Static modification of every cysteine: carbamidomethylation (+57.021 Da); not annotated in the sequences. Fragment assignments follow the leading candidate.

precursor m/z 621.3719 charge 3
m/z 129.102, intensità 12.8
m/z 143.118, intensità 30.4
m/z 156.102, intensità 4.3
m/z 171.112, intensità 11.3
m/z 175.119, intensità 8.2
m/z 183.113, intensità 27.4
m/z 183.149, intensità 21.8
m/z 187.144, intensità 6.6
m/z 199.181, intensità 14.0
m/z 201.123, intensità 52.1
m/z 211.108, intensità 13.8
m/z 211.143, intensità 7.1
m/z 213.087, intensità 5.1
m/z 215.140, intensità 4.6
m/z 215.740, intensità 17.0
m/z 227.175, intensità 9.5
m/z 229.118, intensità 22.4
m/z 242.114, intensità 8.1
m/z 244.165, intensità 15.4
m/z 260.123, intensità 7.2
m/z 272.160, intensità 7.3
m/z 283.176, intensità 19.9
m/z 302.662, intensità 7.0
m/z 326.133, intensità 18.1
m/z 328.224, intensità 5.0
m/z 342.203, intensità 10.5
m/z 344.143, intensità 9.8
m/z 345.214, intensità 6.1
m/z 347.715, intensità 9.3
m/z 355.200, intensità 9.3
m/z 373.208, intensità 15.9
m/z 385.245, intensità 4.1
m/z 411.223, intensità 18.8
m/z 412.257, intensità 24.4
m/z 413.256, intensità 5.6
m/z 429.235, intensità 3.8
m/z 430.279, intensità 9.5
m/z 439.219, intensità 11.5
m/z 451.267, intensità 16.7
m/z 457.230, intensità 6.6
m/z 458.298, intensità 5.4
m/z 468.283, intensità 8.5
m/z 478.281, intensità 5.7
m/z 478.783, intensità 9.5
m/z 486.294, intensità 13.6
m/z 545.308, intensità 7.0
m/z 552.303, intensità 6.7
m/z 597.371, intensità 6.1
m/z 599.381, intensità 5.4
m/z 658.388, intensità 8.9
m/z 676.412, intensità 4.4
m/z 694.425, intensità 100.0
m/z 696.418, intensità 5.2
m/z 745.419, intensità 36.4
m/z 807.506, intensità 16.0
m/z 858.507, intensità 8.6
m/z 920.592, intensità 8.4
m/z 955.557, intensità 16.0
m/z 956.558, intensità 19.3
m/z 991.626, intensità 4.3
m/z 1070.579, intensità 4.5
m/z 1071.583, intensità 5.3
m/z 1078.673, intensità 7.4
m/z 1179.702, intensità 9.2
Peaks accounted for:
- 244.17: y2
- 412.26: y4
- 597.37: y6
- 694.43: y7
- 347.72: y7(2+)
- 807.51: y8
- 920.59: y9
- 991.63: y10
- 1078.67: y11
- 1179.70: y12
- 229.12: b2
- 344.14: b3
- 457.23: b4
- 858.51: b17(2+)
- 129.10: y1-18
- 211.11: b2-18
- 326.13: b3-18
- 439.22: b4-18
- 552.30: b5-18
- 201.12: a2
- 429.24: a4
- 183.15: int. IP-28
- 187.14: int. IT-28
- 199.18: int. II-28
- 211.14: int. IP
- 215.14: int. IT
- 227.18: int. II
- 242.11: int. TSA-18
- 260.12: int. TSA
- 272.16: int. SAL
- 283.18: int. PGK
- 328.22: int. IIT
- 342.20: int. DII
- 373.21: int. ITSA
- 385.25: int. SALI
- 451.27: int. PGKPA
ID: EVDIIITSALIPGKPAPK
Match probability: 99%
Chemical formula: C86H148N20O25
Calculated mass: 1861.0925 Da
Mass error: +0.8 ppm
Matched intensity: 62%
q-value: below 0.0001
Neutral mass: 1861.094 Da
Looks chimeric with: GIDPISLDALAR, 2+, precursor 620.85. Ions: b2 171.11, y1 175.12, y4 430.28, y6 658.39, y7 745.42, y9 955.56, y10 1070.58

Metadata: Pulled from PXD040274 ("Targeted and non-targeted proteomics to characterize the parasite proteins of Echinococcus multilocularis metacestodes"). The sample derives from Echinococcus multilocularis. Experimental condition: material: metacestode vesicle tissue; method: nanoLC C18, Q Exactive, data-dependent label-free. Proteins were subjected to digestion with trypsin. Fragmentation by HCD.